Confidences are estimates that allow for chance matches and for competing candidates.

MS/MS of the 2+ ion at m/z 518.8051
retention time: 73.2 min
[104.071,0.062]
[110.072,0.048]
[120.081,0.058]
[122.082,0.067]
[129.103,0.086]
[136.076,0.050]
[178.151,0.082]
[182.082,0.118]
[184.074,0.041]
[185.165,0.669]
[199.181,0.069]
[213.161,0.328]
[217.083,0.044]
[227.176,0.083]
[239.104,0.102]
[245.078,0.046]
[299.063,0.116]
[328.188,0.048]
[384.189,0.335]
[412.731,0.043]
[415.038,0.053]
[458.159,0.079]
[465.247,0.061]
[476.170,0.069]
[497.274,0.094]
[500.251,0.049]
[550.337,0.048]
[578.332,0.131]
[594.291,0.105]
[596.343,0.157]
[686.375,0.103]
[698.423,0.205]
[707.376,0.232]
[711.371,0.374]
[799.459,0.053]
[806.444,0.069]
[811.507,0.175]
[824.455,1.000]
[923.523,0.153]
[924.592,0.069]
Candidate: LVIDVIHEV
Estimated probability: 99%
Elemental formula: C48H81N11O14; Precursor mass error: -0.8 ppm; Bond coverage: 6 of 8; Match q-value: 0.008; Protein match: Aminopeptidase RNPEPL1 (RNPEPL1, Q9HAU8); Precursor neutral mass: 1035.596 Da
Fragment ions: 110.072 (immonium H) | 185.165 (a2+) | 213.161 (b2+) | 328.188 (internal VID) | 384.189 (y3+) | 412.731 (y7++) | 465.247 (internal DVIH) | 497.274 (y4+) | 578.332 (y5-H2O+) | 596.343 (y5+) | 711.371 (y6+) | 806.444 (y7-H2O+) | 824.455 (y7+) | 923.523 (y8+)

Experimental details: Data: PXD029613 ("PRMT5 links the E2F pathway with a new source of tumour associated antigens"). The sample was sourced from Homo sapiens. Recorded for this sample: strain: HCT116; material: colon cancer cells. Proteolytic digestion was not part of the sample preparation. These spectra were measured on Orbitrap Fusion Lumos.